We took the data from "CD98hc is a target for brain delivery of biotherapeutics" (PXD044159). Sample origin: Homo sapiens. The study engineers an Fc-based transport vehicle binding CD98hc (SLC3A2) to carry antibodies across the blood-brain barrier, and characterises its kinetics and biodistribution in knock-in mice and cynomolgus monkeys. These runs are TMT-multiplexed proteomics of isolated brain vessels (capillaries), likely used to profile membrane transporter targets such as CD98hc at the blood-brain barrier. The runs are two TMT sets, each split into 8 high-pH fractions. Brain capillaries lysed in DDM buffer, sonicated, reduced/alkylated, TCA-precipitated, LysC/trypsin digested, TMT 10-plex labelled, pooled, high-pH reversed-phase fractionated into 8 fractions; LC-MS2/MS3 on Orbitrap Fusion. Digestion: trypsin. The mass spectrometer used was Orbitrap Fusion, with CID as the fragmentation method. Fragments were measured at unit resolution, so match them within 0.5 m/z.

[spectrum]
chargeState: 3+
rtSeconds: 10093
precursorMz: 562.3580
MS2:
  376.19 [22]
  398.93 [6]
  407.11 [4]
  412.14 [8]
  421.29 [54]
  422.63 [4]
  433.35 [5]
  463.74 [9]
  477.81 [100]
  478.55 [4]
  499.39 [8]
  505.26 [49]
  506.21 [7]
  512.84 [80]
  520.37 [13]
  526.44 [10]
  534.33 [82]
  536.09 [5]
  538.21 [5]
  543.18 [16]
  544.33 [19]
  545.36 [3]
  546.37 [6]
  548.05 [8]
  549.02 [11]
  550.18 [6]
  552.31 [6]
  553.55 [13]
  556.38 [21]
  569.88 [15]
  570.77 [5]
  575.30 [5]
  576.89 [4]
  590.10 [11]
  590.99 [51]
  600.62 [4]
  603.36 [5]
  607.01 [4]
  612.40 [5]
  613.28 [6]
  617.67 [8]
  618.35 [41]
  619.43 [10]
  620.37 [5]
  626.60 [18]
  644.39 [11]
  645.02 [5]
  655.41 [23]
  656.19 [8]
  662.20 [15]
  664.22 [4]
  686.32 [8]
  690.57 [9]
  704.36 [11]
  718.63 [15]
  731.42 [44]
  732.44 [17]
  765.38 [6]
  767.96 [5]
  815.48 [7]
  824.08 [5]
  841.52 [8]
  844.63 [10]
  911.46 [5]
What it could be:
- (+229.16)-FLLTHLLLEK(+229.16) (probable, 90%)
Molecular formula: C76[13C]8H139N15[15N]2O18
Precursor error: -10.2 ppm
Explained intensity: 56%
Protein's organism: Homo sapiens
Termini: one end was not made by the enzyme
Matched peaks:
mz,ion
477.81,b6(2+)
534.33,b7(2+)
421.29,b5(2+)
590.99,b8(2+)
505.26,y2
731.42,y4
618.35,y3
655.41,b9(2+) or y9(2+)
376.19,y1
556.38,prec-18(3+)
732.44,y4 isotope
704.36,b4
619.43,y3 isotope
844.63,y5
841.52,b5
506.21,y2 isotope
603.36,b3